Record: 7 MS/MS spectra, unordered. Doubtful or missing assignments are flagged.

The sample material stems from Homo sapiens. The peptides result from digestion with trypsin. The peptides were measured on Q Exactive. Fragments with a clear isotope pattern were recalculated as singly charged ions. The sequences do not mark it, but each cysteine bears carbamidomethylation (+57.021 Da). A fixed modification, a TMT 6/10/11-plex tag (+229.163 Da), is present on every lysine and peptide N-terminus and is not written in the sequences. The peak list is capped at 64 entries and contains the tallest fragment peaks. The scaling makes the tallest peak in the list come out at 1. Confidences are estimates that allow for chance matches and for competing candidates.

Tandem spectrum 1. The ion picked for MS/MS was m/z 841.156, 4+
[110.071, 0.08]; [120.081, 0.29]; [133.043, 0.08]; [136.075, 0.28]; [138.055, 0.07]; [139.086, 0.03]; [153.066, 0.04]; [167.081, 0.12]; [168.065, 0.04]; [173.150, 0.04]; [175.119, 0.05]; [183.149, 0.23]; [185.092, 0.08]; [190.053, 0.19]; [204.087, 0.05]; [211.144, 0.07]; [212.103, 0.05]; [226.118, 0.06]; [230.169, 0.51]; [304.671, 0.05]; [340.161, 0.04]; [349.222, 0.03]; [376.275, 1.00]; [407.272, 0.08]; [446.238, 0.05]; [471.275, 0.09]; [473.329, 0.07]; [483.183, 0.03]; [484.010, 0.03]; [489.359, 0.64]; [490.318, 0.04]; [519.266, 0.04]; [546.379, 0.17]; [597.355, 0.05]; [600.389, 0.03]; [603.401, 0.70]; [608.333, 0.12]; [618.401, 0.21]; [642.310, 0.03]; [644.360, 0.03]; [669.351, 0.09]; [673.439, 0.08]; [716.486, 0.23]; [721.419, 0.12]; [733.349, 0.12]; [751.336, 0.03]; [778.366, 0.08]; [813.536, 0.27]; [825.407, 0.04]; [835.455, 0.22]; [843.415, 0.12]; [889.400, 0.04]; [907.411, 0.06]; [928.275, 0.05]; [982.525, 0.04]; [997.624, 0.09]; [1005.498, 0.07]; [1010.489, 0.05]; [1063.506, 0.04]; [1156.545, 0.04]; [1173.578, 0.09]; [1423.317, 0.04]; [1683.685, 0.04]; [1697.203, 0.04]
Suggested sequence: M[Oxidation]QNNSSPSIS[Phospho]PNTSFTSDGSPSPLGGIK
Reliability: 0.35
Competing matches: M[Oxidation]QNNSSPSISPNTSFTSDGS[Phospho]PSPLGGIK (prob. 0.25); M[Oxidation]QNNSSPS[Phospho]ISPNTSFTSDGSPSPLGGIK (prob. 0.10); M[Oxidation]QNNSSPSISPNTS[Phospho]FTSDGSPSPLGGIK (prob. 0.05)
Localization is not certain.
Matched peaks for the leading candidate:
[110.071, 0.08] n/a; [120.081, 0.29] imm(F); [133.043, 0.08] n/a; [136.075, 0.28] n/a; [138.055, 0.07] n/a; [139.086, 0.03] n/a; [153.066, 0.04] n/a; [167.081, 0.12] internal SP-H2O; [168.065, 0.04] n/a; [173.150, 0.04] n/a; [175.119, 0.05] n/a; [183.149, 0.23] internal PL-CO; [185.092, 0.08] internal SP; [190.053, 0.19] n/a; [204.087, 0.05] n/a; [211.144, 0.07] internal PL; [212.103, 0.05] internal PN; [226.118, 0.06] n/a; [230.169, 0.51] whole tag; [304.671, 0.05] n/a; [340.161, 0.04] n/a; [349.222, 0.03] n/a; [376.275, 1.00] y1; [407.272, 0.08] y6²⁺; [446.238, 0.05] n/a; [471.275, 0.09] n/a; [473.329, 0.07] n/a; [483.183, 0.03] n/a; [484.010, 0.03] n/a; [489.359, 0.64] y2; [490.318, 0.04] n/a; [519.266, 0.04] n/a; [546.379, 0.17] y3; [597.355, 0.05] n/a; [600.389, 0.03] n/a; [603.401, 0.70] y4; [608.333, 0.12] n/a; [618.401, 0.21] n/a; [642.310, 0.03] n/a; [644.360, 0.03] n/a; [669.351, 0.09] b4-CH4SO; [673.439, 0.08] n/a; [716.486, 0.23] y5; [721.419, 0.12] n/a; [733.349, 0.12] b4; [751.336, 0.03] n/a; [778.366, 0.08] n/a; [813.536, 0.27] y6; [825.407, 0.04] n/a; [835.455, 0.22] n/a; [843.415, 0.12] b6-CH4SO; [889.400, 0.04] b6-H2O; [907.411, 0.06] b6; [928.275, 0.05] n/a; [982.525, 0.04] n/a; [997.624, 0.09] y8; [1005.498, 0.07] n/a; [1010.489, 0.05] n/a; [1063.506, 0.04] n/a; [1156.545, 0.04] n/a; [1173.578, 0.09] n/a; [1423.317, 0.04] n/a; [1683.685, 0.04] n/a; [1697.203, 0.04] n/a

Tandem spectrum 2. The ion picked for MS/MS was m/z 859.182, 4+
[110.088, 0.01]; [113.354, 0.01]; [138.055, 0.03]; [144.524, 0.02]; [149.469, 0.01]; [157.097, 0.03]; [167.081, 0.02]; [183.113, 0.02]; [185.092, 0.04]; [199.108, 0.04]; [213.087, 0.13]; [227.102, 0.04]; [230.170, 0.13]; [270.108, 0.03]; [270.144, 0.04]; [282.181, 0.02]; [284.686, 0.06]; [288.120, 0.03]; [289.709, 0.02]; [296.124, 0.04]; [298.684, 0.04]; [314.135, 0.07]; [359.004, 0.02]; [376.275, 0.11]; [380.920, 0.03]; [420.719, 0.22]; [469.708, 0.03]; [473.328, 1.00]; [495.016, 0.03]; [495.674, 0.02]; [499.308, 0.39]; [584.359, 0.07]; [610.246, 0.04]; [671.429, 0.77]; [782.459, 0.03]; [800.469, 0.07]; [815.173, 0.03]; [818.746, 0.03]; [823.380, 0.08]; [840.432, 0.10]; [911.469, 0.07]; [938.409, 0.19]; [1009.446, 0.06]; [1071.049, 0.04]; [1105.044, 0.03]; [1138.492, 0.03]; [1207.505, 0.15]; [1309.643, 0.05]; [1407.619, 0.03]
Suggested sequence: SLS[Phospho]PEDAESLSVLSVPSPDTANQEPTPK
Reliability: 0.80
Competing matches: S[Phospho]LSPEDAESLSVLSVPSPDTANQEPTPK (prob. 0.05)
Localization is not certain.
Matched peaks for the leading candidate:
[110.088, 0.01] n/a; [113.354, 0.01] n/a; [138.055, 0.03] n/a; [144.524, 0.02] n/a; [149.469, 0.01] n/a; [157.097, 0.03] internal PS-CO; [167.081, 0.02] internal PS-H2O; [183.113, 0.02] n/a; [185.092, 0.04] internal PS; [199.108, 0.04] internal PT; [213.087, 0.13] internal PD; [227.102, 0.04] internal PE; [230.170, 0.13] whole tag; [270.108, 0.03] internal AES-H2O; [270.144, 0.04] n/a; [282.181, 0.02] n/a; [284.686, 0.06] n/a; [288.120, 0.03] internal AES; [289.709, 0.02] n/a; [296.124, 0.04] internal PDT-H2O; [298.684, 0.04] n/a; [314.135, 0.07] internal PDT; [359.004, 0.02] n/a; [376.275, 0.11] y1; [380.920, 0.03] n/a; [420.719, 0.22] n/a; [469.708, 0.03] n/a; [473.328, 1.00] y2; [495.016, 0.03] n/a; [495.674, 0.02] n/a; [499.308, 0.39] b3-H3PO4; [584.359, 0.07] n/a; [610.246, 0.04] n/a; [671.429, 0.77] y4; [782.459, 0.03] y5-H2O; [800.469, 0.07] y5; [815.173, 0.03] n/a; [818.746, 0.03] n/a; [823.380, 0.08] b5; [840.432, 0.10] b6-H3PO4; [911.469, 0.07] b7-H3PO4; [938.409, 0.19] b6; [1009.446, 0.06] b7; [1071.049, 0.04] n/a; [1105.044, 0.03] n/a; [1138.492, 0.03] b8; [1207.505, 0.15] b9-H2O; [1309.643, 0.05] n/a; [1407.619, 0.03] b11-H2O

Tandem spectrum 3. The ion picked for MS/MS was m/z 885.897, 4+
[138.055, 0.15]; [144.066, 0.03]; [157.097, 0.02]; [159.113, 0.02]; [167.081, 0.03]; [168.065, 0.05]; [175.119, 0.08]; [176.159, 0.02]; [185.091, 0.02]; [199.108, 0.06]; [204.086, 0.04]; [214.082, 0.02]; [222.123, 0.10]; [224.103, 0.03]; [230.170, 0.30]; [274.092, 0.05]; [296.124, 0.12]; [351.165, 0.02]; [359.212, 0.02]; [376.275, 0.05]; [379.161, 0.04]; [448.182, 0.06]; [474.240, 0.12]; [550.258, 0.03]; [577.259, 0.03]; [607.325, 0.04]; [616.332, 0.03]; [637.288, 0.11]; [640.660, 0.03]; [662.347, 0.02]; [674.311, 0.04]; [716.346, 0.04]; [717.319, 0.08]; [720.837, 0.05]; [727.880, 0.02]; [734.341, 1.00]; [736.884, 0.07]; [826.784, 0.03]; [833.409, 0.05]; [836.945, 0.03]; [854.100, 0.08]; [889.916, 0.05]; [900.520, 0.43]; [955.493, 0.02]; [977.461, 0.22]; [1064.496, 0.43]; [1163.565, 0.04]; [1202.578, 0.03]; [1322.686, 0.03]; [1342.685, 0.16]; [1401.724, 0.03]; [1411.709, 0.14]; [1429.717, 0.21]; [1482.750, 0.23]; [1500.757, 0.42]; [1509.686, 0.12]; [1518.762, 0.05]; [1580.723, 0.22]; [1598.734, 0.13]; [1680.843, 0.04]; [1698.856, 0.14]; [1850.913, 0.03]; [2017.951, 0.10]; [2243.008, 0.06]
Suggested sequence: EDKS[Phospho]PSEESAPTTS[Phospho]PESVSGSVPSSGSSGR
Reliability: 0.50
Competing matches: EDKS[Phospho]PSEESAPT[Phospho]TSPESVSGSVPSSGSSGR (prob. 0.25); EDKS[Phospho]PSEESAPTTSPES[Phospho]VSGSVPSSGSSGR (prob. 0.05); EDKS[Phospho]PSEESAPTT[Phospho]SPESVSGSVPSSGSSGR (prob. 0.05)
Localization is not certain.
Matched peaks for the leading candidate:
[138.055, 0.15] n/a; [144.066, 0.03] n/a; [157.097, 0.02] internal PS-CO; [159.113, 0.02] n/a; [167.081, 0.03] internal PS-H2O; [168.065, 0.05] n/a; [175.119, 0.08] y1; [176.159, 0.02] n/a; [185.091, 0.02] internal PS; [199.108, 0.06] internal PT; [204.086, 0.04] n/a; [214.082, 0.02] n/a; [222.123, 0.10] n/a; [224.103, 0.03] n/a; [230.170, 0.30] whole tag; [274.092, 0.05] n/a; [296.124, 0.12] n/a; [351.165, 0.02] n/a; [359.212, 0.02] b1; [376.275, 0.05] n/a; [379.161, 0.04] n/a; [448.182, 0.06] n/a; [474.240, 0.12] b2; [550.258, 0.03] y6; [577.259, 0.03] n/a; [607.325, 0.04] b7-H3PO4²⁺; [616.332, 0.03] n/a; [637.288, 0.11] y7; [640.660, 0.03] n/a; [662.347, 0.02] n/a; [674.311, 0.04] n/a; [716.346, 0.04] n/a; [717.319, 0.08] y8-NH3; [720.837, 0.05] b8²⁺; [727.880, 0.02] n/a; [734.341, 1.00] y8; [736.884, 0.07] n/a; [826.784, 0.03] n/a; [833.409, 0.05] y9; [836.945, 0.03] n/a; [854.100, 0.08] n/a; [889.916, 0.05] b12-H2O²⁺; [900.520, 0.43] b4-H3PO4; [955.493, 0.02] n/a; [977.461, 0.22] y11; [1064.496, 0.43] y12; [1163.565, 0.04] y13; [1202.578, 0.03] n/a; [1322.686, 0.03] n/a; [1342.685, 0.16] b8-H3PO4; [1401.724, 0.03] n/a; [1411.709, 0.14] n/a; [1429.717, 0.21] b9-H3PO4; [1482.750, 0.23] n/a; [1500.757, 0.42] b10-H3PO4; [1509.686, 0.12] b9-H2O; [1518.762, 0.05] n/a; [1580.723, 0.22] b10-H2O; [1598.734, 0.13] b10; [1680.843, 0.04] n/a; [1698.856, 0.14] b12-H3PO4; [1850.913, 0.03] n/a; [2017.951, 0.10] n/a; [2243.008, 0.06] n/a

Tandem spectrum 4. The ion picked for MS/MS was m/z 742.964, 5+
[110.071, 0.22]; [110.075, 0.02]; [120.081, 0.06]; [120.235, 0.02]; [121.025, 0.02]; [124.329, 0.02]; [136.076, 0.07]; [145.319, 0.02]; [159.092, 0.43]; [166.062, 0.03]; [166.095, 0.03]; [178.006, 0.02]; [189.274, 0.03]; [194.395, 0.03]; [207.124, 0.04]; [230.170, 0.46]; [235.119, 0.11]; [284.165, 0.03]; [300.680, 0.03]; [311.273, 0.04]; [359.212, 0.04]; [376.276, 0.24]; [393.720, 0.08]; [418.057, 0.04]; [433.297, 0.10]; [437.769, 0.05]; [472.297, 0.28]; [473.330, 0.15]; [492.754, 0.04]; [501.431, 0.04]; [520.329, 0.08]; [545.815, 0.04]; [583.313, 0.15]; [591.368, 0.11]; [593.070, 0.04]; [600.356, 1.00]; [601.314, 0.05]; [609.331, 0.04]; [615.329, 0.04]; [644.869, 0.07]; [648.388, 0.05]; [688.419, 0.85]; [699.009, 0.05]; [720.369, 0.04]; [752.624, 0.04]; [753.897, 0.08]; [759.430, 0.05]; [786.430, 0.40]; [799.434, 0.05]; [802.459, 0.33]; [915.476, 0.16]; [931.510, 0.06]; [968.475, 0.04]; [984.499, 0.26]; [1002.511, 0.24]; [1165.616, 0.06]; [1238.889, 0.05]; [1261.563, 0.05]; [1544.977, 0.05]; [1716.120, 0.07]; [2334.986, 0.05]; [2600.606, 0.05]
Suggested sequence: EIQWESLTTSAAEGAHPS[Phospho]PLMPHENPASGK
Reliability: 0.55
Competing matches: EIQWESLT[Phospho]TSAAEGAHPSPLMPHENPASGK (prob. 0.15); EIQWESLTTS[Phospho]AAEGAHPSPLMPHENPASGK (prob. 0.15); EIQWESLTT[Phospho]SAAEGAHPSPLMPHENPASGK (prob. 0.10)
Localization is not certain.
Matched peaks for the leading candidate:
[110.071, 0.22] imm(H); [110.075, 0.02] n/a; [120.081, 0.06] n/a; [120.235, 0.02] n/a; [121.025, 0.02] n/a; [124.329, 0.02] n/a; [136.076, 0.07] n/a; [145.319, 0.02] n/a; [159.092, 0.43] imm(W); [166.062, 0.03] n/a; [166.095, 0.03] n/a; [178.006, 0.02] n/a; [189.274, 0.03] n/a; [194.395, 0.03] n/a; [207.124, 0.04] internal HP-CO; [230.170, 0.46] whole tag; [235.119, 0.11] internal HP; [284.165, 0.03] n/a; [300.680, 0.03] n/a; [311.273, 0.04] n/a; [359.212, 0.04] b1; [376.276, 0.24] y1; [393.720, 0.08] n/a; [418.057, 0.04] n/a; [433.297, 0.10] y2; [437.769, 0.05] n/a; [472.297, 0.28] b2; [473.330, 0.15] n/a; [492.754, 0.04] n/a; [501.431, 0.04] n/a; [520.329, 0.08] y3; [545.815, 0.04] n/a; [583.313, 0.15] y9²⁺; [591.368, 0.11] y4; [593.070, 0.04] n/a; [600.356, 1.00] b3; [601.314, 0.05] n/a; [609.331, 0.04] n/a; [615.329, 0.04] n/a; [644.869, 0.07] n/a; [648.388, 0.05] n/a; [688.419, 0.85] y5; [699.009, 0.05] n/a; [720.369, 0.04] n/a; [752.624, 0.04] n/a; [753.897, 0.08] y12²⁺; [759.430, 0.05] n/a; [786.430, 0.40] b4; [799.434, 0.05] n/a; [802.459, 0.33] y6; [915.476, 0.16] b5; [931.510, 0.06] y7; [968.475, 0.04] n/a; [984.499, 0.26] b6-H2O; [1002.511, 0.24] b6; [1165.616, 0.06] y9; [1238.889, 0.05] n/a; [1261.563, 0.05] n/a; [1544.977, 0.05] n/a; [1716.120, 0.07] n/a; [2334.986, 0.05] n/a; [2600.606, 0.05] n/a

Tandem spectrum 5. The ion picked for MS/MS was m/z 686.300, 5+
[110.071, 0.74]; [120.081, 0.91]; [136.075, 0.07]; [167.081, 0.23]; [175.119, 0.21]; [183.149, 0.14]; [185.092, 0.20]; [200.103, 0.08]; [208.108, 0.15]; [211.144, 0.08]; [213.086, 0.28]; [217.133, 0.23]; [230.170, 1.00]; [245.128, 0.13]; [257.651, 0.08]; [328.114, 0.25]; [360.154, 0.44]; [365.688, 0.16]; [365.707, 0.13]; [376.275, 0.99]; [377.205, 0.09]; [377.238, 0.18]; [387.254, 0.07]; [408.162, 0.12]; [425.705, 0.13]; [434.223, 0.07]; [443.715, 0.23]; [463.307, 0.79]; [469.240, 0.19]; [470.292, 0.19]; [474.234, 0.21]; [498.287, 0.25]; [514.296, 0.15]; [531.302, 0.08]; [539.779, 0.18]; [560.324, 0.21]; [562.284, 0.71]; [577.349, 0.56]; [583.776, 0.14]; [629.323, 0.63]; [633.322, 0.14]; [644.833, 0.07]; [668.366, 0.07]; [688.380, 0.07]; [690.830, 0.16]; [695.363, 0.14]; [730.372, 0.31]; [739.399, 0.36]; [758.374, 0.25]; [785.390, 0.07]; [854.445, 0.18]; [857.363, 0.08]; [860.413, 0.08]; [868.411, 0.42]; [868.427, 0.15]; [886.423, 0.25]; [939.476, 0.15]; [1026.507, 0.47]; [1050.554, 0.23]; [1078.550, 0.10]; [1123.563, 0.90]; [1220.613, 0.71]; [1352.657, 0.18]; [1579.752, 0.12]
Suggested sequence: M[Oxidation]GQAGS[Phospho]TIS[Phospho]NSHAQPFDFPDDNQNSK
Reliability: 0.35
Competing matches: M[Oxidation]GQAGS[Phospho]TISNS[Phospho]HAQPFDFPDDNQNSK (prob. 0.25); M[Oxidation]GQAGST[Phospho]IS[Phospho]NSHAQPFDFPDDNQNSK (prob. 0.10); M[Oxidation]GQAGST[Phospho]ISNS[Phospho]HAQPFDFPDDNQNSK (prob. 0.10)
Localization is not certain.
Matched peaks for the leading candidate:
[110.071, 0.74] imm(H); [120.081, 0.91] imm(F); [136.075, 0.07] n/a; [167.081, 0.23] n/a; [175.119, 0.21] n/a; [183.149, 0.14] n/a; [185.092, 0.20] n/a; [200.103, 0.08] n/a; [208.108, 0.15] n/a; [211.144, 0.08] n/a; [213.086, 0.28] n/a; [217.133, 0.23] n/a; [230.170, 1.00] whole tag; [245.128, 0.13] n/a; [257.651, 0.08] n/a; [328.114, 0.25] internal PDD; [360.154, 0.44] internal PFD; [365.688, 0.16] n/a; [365.707, 0.13] n/a; [376.275, 0.99] y1; [377.205, 0.09] b1; [377.238, 0.18] n/a; [387.254, 0.07] n/a; [408.162, 0.12] n/a; [425.705, 0.13] n/a; [434.223, 0.07] b2; [443.715, 0.23] n/a; [463.307, 0.79] y2; [469.240, 0.19] n/a; [470.292, 0.19] n/a; [474.234, 0.21] n/a; [498.287, 0.25] b3-CH4SO; [514.296, 0.15] n/a; [531.302, 0.08] n/a; [539.779, 0.18] n/a; [560.324, 0.21] y3-NH3; [562.284, 0.71] b3; [577.349, 0.56] y3; [583.776, 0.14] n/a; [629.323, 0.63] n/a; [633.322, 0.14] b4; [644.833, 0.07] n/a; [668.366, 0.07] n/a; [688.380, 0.07] y4-NH3; [690.830, 0.16] n/a; [695.363, 0.14] n/a; [730.372, 0.31] n/a; [739.399, 0.36] n/a; [758.374, 0.25] n/a; [785.390, 0.07] n/a; [854.445, 0.18] n/a; [857.363, 0.08] n/a; [860.413, 0.08] b7-H3PO4; [868.411, 0.42] n/a; [868.427, 0.15] n/a; [886.423, 0.25] n/a; [939.476, 0.15] n/a; [1026.507, 0.47] n/a; [1050.554, 0.23] n/a; [1078.550, 0.10] n/a; [1123.563, 0.90] n/a; [1220.613, 0.71] n/a; [1352.657, 0.18] n/a; [1579.752, 0.12] n/a

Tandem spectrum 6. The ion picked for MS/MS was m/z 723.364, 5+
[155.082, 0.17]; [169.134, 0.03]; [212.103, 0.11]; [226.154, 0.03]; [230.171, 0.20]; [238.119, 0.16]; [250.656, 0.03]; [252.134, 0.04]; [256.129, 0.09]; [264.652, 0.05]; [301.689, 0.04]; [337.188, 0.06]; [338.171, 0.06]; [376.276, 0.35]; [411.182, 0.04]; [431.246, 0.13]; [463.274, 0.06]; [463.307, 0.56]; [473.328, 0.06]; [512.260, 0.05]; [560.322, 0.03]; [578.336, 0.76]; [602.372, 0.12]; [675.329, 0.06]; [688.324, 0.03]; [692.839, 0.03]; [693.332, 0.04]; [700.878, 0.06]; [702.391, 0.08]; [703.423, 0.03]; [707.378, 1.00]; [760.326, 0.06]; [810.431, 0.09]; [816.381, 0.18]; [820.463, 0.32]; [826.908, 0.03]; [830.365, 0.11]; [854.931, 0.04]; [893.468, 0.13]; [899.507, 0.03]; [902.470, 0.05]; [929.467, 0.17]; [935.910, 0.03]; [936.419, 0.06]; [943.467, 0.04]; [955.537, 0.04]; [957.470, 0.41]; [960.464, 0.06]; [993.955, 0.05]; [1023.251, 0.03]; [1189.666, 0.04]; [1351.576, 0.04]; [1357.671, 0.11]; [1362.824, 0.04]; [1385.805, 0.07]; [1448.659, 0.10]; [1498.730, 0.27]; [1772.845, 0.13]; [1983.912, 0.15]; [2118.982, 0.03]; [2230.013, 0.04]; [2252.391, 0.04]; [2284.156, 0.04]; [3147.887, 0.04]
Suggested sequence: NSPM[Oxidation]AQT[Phospho]PPCHLPNIPGVTSPGTLIEDSK
Reliability: 0.90
Competing matches: -
Matched peaks:
[155.082, 0.17] internal PG; [169.134, 0.03] n/a; [212.103, 0.11] internal PN; [226.154, 0.03] n/a; [230.171, 0.20] whole tag; [238.119, 0.16] internal PGT-H2O; [250.656, 0.03] n/a; [252.134, 0.04] n/a; [256.129, 0.09] internal PGT; [264.652, 0.05] n/a; [301.689, 0.04] n/a; [337.188, 0.06] n/a; [338.171, 0.06] n/a; [376.276, 0.35] y1; [411.182, 0.04] internal CHL; [431.246, 0.13] b2; [463.274, 0.06] n/a; [463.307, 0.56] y2; [473.328, 0.06] n/a; [512.260, 0.05] n/a; [560.322, 0.03] y3-H2O; [578.336, 0.76] y3; [602.372, 0.12] n/a; [675.329, 0.06] b4; [688.324, 0.03] n/a; [692.839, 0.03] n/a; [693.332, 0.04] n/a; [700.878, 0.06] n/a; [702.391, 0.08] n/a; [703.423, 0.03] n/a; [707.378, 1.00] y4; [760.326, 0.06] n/a; [810.431, 0.09] b6-CH4SO; [816.381, 0.18] n/a; [820.463, 0.32] y5; [826.908, 0.03] n/a; [830.365, 0.11] b12²⁺; [854.931, 0.04] n/a; [893.468, 0.13] n/a; [899.507, 0.03] n/a; [902.470, 0.05] n/a; [929.467, 0.17] n/a; [935.910, 0.03] b14²⁺; [936.419, 0.06] b14²⁺ isotope; [943.467, 0.04] b15-H3PO4²⁺; [955.537, 0.04] n/a; [957.470, 0.41] b7-H3PO4; [960.464, 0.06] n/a; [993.955, 0.05] n/a; [1023.251, 0.03] n/a; [1189.666, 0.04] n/a; [1351.576, 0.04] n/a; [1357.671, 0.11] n/a; [1362.824, 0.04] n/a; [1385.805, 0.07] n/a; [1448.659, 0.10] b11-H3PO4; [1498.730, 0.27] n/a; [1772.845, 0.13] b14-H3PO4; [1983.912, 0.15] b15; [2118.982, 0.03] n/a; [2230.013, 0.04] n/a; [2252.391, 0.04] n/a; [2284.156, 0.04] n/a; [3147.887, 0.04] n/a

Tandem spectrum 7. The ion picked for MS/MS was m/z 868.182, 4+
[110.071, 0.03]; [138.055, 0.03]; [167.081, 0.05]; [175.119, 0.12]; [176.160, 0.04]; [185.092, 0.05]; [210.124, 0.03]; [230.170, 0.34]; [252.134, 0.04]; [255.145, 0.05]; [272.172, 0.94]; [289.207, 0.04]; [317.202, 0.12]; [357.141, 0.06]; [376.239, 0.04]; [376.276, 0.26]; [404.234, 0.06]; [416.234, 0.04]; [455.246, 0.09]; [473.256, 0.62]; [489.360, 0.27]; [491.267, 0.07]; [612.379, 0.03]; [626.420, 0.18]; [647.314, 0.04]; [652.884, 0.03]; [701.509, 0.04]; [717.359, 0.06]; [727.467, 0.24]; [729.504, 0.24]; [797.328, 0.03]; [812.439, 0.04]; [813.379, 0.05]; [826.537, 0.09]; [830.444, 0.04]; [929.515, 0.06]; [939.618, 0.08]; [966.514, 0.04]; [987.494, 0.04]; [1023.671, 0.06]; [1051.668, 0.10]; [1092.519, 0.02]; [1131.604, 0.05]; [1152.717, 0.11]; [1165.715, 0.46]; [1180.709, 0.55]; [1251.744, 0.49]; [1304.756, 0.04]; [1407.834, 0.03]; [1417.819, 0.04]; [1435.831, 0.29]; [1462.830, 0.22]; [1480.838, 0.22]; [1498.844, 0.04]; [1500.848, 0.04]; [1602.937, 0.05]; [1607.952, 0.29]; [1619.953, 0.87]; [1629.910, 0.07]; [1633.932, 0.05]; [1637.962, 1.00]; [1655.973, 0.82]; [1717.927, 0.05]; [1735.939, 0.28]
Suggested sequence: AAKPGPAEAPSPTASPSGDAS[Phospho]PPATAPYDPR
Reliability: 0.45
Competing matches: AAKPGPAEAPSPTAS[Phospho]PSGDASPPATAPYDPR (prob. 0.35); AAKPGPAEAPSPTASPS[Phospho]GDASPPATAPYDPR (prob. 0.05)
Localization is not certain.
Matched peaks for the leading candidate:
[110.071, 0.03] n/a; [138.055, 0.03] n/a; [167.081, 0.05] n/a; [175.119, 0.12] y1; [176.160, 0.04] n/a; [185.092, 0.05] n/a; [210.124, 0.03] n/a; [230.170, 0.34] whole tag; [252.134, 0.04] internal PGP; [255.145, 0.05] y2-NH3; [272.172, 0.94] y2; [289.207, 0.04] n/a; [317.202, 0.12] n/a; [357.141, 0.06] internal PSGD; [376.239, 0.04] n/a; [376.276, 0.26] n/a; [404.234, 0.06] n/a; [416.234, 0.04] n/a; [455.246, 0.09] n/a; [473.256, 0.62] n/a; [489.360, 0.27] n/a; [491.267, 0.07] n/a; [612.379, 0.03] n/a; [626.420, 0.18] n/a; [647.314, 0.04] y5; [652.884, 0.03] n/a; [701.509, 0.04] a3; [717.359, 0.06] n/a; [727.467, 0.24] n/a; [729.504, 0.24] b3; [797.328, 0.03] n/a; [812.439, 0.04] n/a; [813.379, 0.05] n/a; [826.537, 0.09] n/a; [830.444, 0.04] n/a; [929.515, 0.06] n/a; [939.618, 0.08] n/a; [966.514, 0.04] n/a; [987.494, 0.04] y9; [1023.671, 0.06] a7; [1051.668, 0.10] b7; [1092.519, 0.02] n/a; [1131.604, 0.05] n/a; [1152.717, 0.11] a8; [1165.715, 0.46] n/a; [1180.709, 0.55] b8; [1251.744, 0.49] b9; [1304.756, 0.04] n/a; [1407.834, 0.03] a11; [1417.819, 0.04] b11-H2O; [1435.831, 0.29] b11; [1462.830, 0.22] n/a; [1480.838, 0.22] n/a; [1498.844, 0.04] n/a; [1500.848, 0.04] n/a; [1602.937, 0.05] n/a; [1607.952, 0.29] n/a; [1619.953, 0.87] n/a; [1629.910, 0.07] n/a; [1633.932, 0.05] b13; [1637.962, 1.00] n/a; [1655.973, 0.82] n/a; [1717.927, 0.05] n/a; [1735.939, 0.28] n/a